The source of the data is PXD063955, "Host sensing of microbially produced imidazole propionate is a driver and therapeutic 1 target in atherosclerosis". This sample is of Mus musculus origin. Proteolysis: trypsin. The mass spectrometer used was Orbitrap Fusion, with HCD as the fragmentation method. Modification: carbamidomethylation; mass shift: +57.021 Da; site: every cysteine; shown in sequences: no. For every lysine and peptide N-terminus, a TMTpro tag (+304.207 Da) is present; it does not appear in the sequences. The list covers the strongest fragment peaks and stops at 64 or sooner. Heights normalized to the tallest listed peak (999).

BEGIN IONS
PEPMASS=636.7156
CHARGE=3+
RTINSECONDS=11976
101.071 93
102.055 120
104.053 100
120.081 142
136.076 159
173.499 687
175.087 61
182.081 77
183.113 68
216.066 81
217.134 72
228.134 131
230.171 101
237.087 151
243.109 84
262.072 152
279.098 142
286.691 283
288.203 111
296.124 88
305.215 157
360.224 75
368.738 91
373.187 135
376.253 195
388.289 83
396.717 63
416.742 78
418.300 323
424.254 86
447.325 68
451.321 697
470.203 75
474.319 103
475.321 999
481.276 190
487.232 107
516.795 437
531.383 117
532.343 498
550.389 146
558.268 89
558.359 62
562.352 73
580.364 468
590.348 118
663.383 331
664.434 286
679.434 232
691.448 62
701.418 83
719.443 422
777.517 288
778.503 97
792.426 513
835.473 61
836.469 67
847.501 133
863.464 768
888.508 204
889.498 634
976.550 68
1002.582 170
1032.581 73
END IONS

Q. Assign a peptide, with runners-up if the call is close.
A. ILQ[+0.9840]DGGLQVVEK
Estimated probability: 0.95

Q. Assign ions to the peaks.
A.
101.071  imm Q
102.055  imm E
228.134  int(GGL)
305.215  intact tag
418.300  b1+
451.321  y1+
531.383  b2+
562.352  y2-H2O+
580.364  y2+
679.434  y3+
778.503  y4+
889.498  b6+
1002.582  b7+

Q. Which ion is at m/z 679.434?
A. mz=679.434; ion=y3+; description=the last 3 residues (VEK), charge 1+